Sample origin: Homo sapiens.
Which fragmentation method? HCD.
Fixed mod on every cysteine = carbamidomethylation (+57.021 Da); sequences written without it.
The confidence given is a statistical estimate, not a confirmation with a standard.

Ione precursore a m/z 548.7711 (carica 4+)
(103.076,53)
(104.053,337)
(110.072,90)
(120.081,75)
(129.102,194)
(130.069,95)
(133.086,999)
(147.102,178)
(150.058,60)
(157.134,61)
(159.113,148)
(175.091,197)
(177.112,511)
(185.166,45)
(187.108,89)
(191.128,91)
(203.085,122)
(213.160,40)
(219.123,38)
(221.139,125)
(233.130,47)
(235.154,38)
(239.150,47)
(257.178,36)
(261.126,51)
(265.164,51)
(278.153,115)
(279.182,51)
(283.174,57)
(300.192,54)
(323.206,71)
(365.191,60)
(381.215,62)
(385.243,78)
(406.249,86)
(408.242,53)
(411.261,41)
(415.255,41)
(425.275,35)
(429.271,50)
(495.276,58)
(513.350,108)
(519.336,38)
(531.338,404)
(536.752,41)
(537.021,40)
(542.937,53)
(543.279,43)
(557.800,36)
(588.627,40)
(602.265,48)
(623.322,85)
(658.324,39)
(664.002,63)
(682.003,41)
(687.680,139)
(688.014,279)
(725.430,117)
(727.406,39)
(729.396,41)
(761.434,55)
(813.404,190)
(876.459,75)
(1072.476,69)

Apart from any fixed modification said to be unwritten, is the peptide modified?
No reportable modification.

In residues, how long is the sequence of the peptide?
It has 18 residues.

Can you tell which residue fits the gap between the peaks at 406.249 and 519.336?
They sit 113.087 apart, and that matches leucine or isoleucine (L/I) (residue mass 113.084).

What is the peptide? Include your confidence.
MALNHPYFNDLDNQIKKM
ID confidence: 0.99

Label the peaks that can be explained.
104.053 = immonium M; 688.014 = y17+++ isotope; 175.091 = a2; 813.404 = y13++; 687.680 = y17+++; 203.085 = b2; 278.153 = y2; 110.072 = immonium H; 406.249 = y3; 120.081 = immonium F; 876.459 = y7; 664.002 = y16+++; 381.215 = y6++; 150.058 = y1; 365.191 = int. LNH; 495.276 = y8++; 761.434 = y6; 261.126 = y2-NH3; 602.265 = b10++; 519.336 = y4

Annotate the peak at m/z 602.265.
That peak, m/z 602.265, is b10++: the first 10 residues (MALNHPYFND), charge 2+.